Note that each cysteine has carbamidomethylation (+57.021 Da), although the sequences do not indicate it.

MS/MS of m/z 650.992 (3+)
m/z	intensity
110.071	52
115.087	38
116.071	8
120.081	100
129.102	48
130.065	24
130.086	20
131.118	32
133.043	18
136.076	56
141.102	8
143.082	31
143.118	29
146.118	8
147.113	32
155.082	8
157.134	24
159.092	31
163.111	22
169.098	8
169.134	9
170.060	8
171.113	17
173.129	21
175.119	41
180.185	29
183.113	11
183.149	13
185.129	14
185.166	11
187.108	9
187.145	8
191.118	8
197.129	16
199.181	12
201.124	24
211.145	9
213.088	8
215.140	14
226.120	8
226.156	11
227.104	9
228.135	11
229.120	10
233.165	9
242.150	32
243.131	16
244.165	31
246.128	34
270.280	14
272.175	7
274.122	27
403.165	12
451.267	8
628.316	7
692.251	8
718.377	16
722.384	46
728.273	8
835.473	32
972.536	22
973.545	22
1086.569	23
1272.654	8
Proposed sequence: ICLEYWNHLAAELYR
How sure: 0.99
Alternative assignments: none found
Share of listed intensity explained: 34%; Bond coverage: 8 of 14; Protein: Exportin-1 (XPO1, A0A5F9C561); Taxon: Oryctolagus cuniculus; Precursor neutral mass: 1949.954 Da; Order not shown by the fragments: I1-C2, L3-Y5, A10-E12, L13-Y14
Peak labels: Y immonium (136.076) | H immonium (110.071) | y6 (722.384) | y1 (175.119) | a2 (246.128) | y7 (835.473) | W immonium (159.092) | b2 (274.122) | y9 (1086.569) | y8+i (973.545) | y8 (972.536) | C(cam) immonium (133.043) | int. CLE (403.165) | y10 (1272.654) | y3 (451.267) | y10-NH3(2+) (628.316)

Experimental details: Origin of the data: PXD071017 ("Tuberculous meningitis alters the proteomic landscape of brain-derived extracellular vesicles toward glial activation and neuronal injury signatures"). Sample organism: Oryctolagus cuniculus. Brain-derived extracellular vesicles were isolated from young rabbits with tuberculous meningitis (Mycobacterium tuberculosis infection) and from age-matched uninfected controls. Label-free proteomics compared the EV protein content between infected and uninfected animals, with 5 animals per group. Sample conditions: material: brain-derived extracellular vesicles. Cleavage enzyme: trypsin. The spectra were recorded on Orbitrap Exploris 240.